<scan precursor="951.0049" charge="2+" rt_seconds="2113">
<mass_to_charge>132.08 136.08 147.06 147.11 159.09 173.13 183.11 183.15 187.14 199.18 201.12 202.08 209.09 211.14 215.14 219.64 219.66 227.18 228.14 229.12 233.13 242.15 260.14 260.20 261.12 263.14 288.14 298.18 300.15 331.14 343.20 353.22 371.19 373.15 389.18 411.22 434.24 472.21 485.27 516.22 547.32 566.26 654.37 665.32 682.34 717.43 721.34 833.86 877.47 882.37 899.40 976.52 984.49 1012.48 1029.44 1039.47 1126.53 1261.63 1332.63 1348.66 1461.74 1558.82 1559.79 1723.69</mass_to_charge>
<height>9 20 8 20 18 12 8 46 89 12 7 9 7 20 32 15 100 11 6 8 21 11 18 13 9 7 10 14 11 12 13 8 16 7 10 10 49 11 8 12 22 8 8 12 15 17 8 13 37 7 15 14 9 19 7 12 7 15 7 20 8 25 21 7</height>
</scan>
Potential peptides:
1) TLQPLSGNNVC(cam)GLLC(pam)IK (prob. 90%)
Error: +2.2 ppm | Share of listed intensity explained: 39% | Bond coverage: 12 of 16 | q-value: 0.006 | From protein: acetate--CoA ligase (PF3D7_0627800, C6KTB4) | Neutral mass: 1899.995 Da
Fragment matches: 147.11 is y1, 187.14 is a2, 215.14 is b2, 260.20 is y2, 298.18 is internal-PLS, 331.14 is internal-C(cam)GL, 343.20 is b3, 373.15 is internal-SGNN, 434.24 is y3, 547.32 is y4, 717.43 is y6, 877.47 is y7, 976.52 is y8, 1261.63 is y11, 1348.66 is y12, 1461.74 is y13, 1558.82 is y14

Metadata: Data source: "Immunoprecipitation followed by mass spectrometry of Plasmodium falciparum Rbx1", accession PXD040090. Material from Plasmodium falciparum 3D7 was analysed. For digestion, trypsin was used. Which instrument and fragmentation? Q Exactive HF and HCD.